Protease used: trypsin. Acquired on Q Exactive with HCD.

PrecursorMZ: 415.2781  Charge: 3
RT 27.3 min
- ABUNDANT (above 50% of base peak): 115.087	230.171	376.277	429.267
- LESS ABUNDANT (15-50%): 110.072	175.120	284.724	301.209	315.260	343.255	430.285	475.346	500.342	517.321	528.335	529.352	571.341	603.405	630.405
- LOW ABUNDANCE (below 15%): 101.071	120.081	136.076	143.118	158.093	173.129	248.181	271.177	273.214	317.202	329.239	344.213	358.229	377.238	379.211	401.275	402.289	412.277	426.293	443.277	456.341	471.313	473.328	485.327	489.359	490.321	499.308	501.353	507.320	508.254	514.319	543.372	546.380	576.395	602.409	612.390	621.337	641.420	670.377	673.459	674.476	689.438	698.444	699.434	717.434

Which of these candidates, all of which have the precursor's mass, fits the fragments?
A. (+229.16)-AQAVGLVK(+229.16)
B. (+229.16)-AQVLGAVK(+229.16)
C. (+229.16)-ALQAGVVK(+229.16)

The answer is (+229.16)-AQVLGAVK(+229.16), option B.

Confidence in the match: 0.99
Fragment annotation: y1 (376.28), y2 (475.35), y3 (546.38), y4 (603.41), b1 (301.21), b2 (429.27), b3 (528.34), b4 (641.42), b5 (698.44), y3-NH3 (529.35), a1 (273.21), a2 (401.28), a3 (500.34), imm. Q (101.07), tag ion (230.17)